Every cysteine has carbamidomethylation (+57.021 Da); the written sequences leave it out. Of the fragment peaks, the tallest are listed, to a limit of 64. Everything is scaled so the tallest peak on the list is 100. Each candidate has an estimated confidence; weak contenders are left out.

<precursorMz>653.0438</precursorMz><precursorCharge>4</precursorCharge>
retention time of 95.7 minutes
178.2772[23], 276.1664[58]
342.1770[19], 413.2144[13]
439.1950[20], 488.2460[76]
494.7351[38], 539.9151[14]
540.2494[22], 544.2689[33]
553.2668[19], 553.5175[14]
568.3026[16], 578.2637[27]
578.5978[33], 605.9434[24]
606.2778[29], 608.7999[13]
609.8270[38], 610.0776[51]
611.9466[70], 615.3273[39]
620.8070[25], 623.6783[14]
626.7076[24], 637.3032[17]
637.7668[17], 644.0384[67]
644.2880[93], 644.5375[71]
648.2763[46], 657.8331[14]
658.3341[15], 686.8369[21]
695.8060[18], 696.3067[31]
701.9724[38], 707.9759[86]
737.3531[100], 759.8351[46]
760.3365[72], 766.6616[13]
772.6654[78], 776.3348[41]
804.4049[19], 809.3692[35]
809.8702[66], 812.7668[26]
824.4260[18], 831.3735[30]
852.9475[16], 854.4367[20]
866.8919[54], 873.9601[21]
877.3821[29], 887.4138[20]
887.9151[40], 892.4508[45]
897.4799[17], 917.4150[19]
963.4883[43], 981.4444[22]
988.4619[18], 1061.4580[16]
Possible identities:
#1 ESERHFIM(ox)QVVCEATQCPDTR (90%)
Modified residues: oxidation on M8 | Calculated mass: 2608.1468 Da | Error: -0.3 ppm | Intensity explained: 30% | Bonds covered: 8 of 20 | From protein: Importin subunit beta-1 (Kpnb1, P70168) | Position in protein: 212-232 | Species: Mus musculus
Assignments:
* 276.1664 = y2
* 439.1950 = y7^2
* 488.2460 = y4
* 578.2637 = b14^3
* 578.5978 = b14^3+i
* 611.9466 = b15^3
* 637.3032 = b10^2
* 648.2763 = y5
* 686.8369 = b11^2
* 707.9759 = b17^3
* 776.3348 = y6
* 831.3735 = b13^2
* 866.8919 = b14^2
* 877.3821 = y7
* 917.4150 = b15^2
* 981.4444 = b16^2
* 1061.4580 = b17^2

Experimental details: Species: Mus musculus. Conditions of this sample: material: hippocampal synaptosomes; treatment: DSSO cross-linking. The proteins had been digested by trypsin. Instrument and fragmentation method: LTQ Orbitrap, CID.